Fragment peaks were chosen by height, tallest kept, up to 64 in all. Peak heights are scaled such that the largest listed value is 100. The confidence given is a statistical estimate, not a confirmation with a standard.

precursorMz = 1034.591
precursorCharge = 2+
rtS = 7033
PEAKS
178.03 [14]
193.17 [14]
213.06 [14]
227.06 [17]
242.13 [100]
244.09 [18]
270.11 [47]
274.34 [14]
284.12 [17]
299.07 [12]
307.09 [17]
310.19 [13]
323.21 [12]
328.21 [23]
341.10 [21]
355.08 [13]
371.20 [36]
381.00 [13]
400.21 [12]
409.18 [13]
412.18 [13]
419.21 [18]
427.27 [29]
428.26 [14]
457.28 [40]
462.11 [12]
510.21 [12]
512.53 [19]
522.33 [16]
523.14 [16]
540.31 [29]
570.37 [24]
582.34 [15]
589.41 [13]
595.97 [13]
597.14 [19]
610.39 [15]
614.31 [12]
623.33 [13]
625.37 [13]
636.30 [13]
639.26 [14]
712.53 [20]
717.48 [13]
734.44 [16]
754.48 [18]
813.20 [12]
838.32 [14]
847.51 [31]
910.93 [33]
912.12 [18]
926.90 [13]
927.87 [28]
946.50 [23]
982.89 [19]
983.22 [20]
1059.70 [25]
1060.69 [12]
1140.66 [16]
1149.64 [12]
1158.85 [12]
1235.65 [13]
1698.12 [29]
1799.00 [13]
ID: (+57.02)-VLTPETVLVLVNYIYFK
Chance of being right: 75%
Not ruled out: -
Peaks accounted for: 457.28 [y3], 570.37 [y4], 847.51 [y6], 946.50 [y7], 1059.70 [y8], 1158.85 [y9], 1698.12 [y14], 1799.00 [y15], 270.11 [b2], 371.20 [b3], 597.14 [b5], 242.13 [a2], 1060.69 [y8 isotope]

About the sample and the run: The protein sample was treated with trypsin for digestion. The experiment used HCD for fragmentation. Fragment masses are of low resolution, good to about 0.5 m/z.